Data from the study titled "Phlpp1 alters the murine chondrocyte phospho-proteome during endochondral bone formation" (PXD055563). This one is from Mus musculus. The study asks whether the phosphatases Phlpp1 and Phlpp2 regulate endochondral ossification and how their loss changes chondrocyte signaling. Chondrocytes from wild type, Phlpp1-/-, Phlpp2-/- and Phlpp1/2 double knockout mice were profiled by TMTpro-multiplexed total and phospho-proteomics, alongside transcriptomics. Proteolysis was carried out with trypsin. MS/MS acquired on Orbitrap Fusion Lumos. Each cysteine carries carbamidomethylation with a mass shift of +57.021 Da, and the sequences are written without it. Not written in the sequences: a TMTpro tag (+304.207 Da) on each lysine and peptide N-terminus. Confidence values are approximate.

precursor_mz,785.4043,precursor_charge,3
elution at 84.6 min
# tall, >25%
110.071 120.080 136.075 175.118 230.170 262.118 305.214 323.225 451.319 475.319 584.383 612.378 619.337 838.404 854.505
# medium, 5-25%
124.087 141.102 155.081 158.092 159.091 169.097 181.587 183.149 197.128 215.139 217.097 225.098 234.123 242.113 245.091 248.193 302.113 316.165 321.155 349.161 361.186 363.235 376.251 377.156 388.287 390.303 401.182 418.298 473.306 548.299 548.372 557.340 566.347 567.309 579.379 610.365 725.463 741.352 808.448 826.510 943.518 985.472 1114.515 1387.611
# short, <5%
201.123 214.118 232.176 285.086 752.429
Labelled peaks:
  110.071 imm(H)
  120.080 imm(F)
  136.075 imm(Y)
  155.081 int. PG
  158.092 y1-17
  175.118 y1
  201.123 int. IS
  242.113 int. PGS
  305.214 tag ion
  321.155 y2-17
  363.235 b4^2
  390.303 a1
  418.298 b1
  475.319 b2
  584.383 a3
  612.378 b3
  725.463 b4
  741.352 y7
  826.510 a5
  838.404 y8
  854.505 b5
  985.472 y9
  1114.515 y10
  1387.611 y13
Candidate: LGHLEISGEEFPGSSATYR, probability 99%
Modified residues: only the fixed ones
Chemical formula: C98[13C]7H161N25[15N]2O34
Monoisotopic mass: 2353.1875 Da
Precursor error: +1.5 ppm
Backbone bonds with an ion: 11 of 18
Measured neutral mass: 2353.191 Da